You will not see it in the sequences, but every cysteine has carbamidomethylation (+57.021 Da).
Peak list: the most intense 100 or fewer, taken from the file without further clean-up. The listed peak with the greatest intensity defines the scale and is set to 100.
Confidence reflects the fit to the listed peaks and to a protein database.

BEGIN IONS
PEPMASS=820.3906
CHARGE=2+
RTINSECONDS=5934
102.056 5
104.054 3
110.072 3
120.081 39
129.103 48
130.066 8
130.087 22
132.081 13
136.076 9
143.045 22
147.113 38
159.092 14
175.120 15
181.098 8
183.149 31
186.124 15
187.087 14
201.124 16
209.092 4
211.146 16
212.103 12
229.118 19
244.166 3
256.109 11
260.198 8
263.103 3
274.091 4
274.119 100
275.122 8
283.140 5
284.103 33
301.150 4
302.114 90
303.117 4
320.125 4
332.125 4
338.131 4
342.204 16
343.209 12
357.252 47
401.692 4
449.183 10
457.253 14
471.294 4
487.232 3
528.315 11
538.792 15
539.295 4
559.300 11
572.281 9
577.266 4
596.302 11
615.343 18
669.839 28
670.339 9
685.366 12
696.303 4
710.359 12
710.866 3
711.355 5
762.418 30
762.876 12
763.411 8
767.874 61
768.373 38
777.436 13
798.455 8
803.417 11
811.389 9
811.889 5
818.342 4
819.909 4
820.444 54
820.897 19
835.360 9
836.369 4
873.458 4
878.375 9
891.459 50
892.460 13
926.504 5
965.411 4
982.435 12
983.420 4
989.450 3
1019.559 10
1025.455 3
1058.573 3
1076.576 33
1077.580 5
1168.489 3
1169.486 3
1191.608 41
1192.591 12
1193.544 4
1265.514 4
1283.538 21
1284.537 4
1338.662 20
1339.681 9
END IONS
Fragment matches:
- immonium E, 102.056
- immonium F, 120.081
- y1-H2O, 129.103
- y1-NH3, 130.087
- y1, 147.113
- immonium W, 159.092
- PI-CO internal, 183.149
- GK internal, 186.124
- PI internal, 211.146
- NP internal, 212.103
- y2, 260.198
- FD internal, 263.103
- a2, 274.119
- a2 isotope, 275.122
- b2-H2O, 284.103
- DGK internal, 301.150
- b2, 302.114
- b2 isotope, 303.117
- FDG internal, 320.125
- y3, 357.252
- b3, 449.183
- y4, 471.294
- y5, 528.315
- y10(2+), 538.792
- y10(2+) isotope, 539.295
- y11(2+), 596.302
- y6, 615.343
- y12(2+), 669.839
- y12(2+) isotope, 670.339
- y7, 762.418
- y13(2+), 762.876
- parent-H2O(2+), 811.389
- parent-H2O(2+) isotope, 811.889
- y8-H2O, 873.458
- b7, 878.375
- y8, 891.459
- y8 isotope, 892.460
- y9, 1019.559
- y10-H2O, 1058.573
- y10, 1076.576
- y10 isotope, 1077.580
- b10, 1169.486
- y11, 1191.608
- b11-H2O, 1265.514
- b11, 1283.538
- b11 isotope, 1284.537
- y12, 1338.662
Peptide call: DWFDGKEFSGNPIK
Posterior probability: 99%
Close rivals: -
Formula: C76H106N18O23
Theoretical neutral mass: 1638.7678 Da
Precursor mass error: -0.7 ppm
From protein: RNA-binding protein FUS (FUS, P35637)
Residues: 352-365
Neutral mass: 1638.767 Da
Specificity: one end was not made by the enzyme
Order not shown by the fragments: none

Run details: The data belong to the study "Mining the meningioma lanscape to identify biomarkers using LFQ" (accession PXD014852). The specimen is from Homo sapiens. Experimental condition: material: brain tumor tissue; clinical group: meningioma. The proteins had been digested by trypsin. The mass spectrometer used was Q Exactive, with HCD as the fragmentation method.